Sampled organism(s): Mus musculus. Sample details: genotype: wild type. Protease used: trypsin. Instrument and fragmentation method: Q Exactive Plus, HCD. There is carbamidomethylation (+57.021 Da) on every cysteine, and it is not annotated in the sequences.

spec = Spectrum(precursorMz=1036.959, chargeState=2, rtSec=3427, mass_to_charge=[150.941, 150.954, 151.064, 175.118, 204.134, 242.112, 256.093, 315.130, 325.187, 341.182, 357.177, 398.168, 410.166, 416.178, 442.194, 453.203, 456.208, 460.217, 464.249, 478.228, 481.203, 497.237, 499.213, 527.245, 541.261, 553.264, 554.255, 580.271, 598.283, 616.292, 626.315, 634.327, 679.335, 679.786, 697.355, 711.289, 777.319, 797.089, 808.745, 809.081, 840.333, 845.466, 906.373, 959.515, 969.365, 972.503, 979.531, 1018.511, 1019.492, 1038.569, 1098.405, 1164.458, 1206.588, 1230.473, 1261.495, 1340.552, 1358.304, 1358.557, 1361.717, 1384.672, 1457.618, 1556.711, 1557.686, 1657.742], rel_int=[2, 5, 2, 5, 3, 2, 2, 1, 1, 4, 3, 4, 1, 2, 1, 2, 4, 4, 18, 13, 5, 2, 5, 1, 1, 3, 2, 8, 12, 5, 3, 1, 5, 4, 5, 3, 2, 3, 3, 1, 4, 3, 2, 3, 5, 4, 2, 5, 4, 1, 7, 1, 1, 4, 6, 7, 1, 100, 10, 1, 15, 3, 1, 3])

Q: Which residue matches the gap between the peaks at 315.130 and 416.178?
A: The gap is 101.048, which matches threonine (T), residue mass 101.048.

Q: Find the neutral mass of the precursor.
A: The neutral mass is 2071.903 Da, from (m/z − 1.00728) × 2.

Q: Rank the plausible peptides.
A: AADGTTVVPPEEEEEEEGGK
Confidence: almost certain
Other candidates: none close

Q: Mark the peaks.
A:
y12: 1358.557
y13: 1457.618
b7-H2O: 598.283
y12-H2O: 1340.552
y11: 1261.495
b6-H2O: 499.213
b7: 616.292
b8-H2O: 697.355
y12++: 679.786
b5-H2O: 398.168
y15: 1657.742
y14: 1556.711
y2: 204.134
y7: 777.319
b5: 416.178
y8: 906.373
y10: 1164.458
b4: 315.130

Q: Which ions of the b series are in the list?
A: b4, b5 and b7.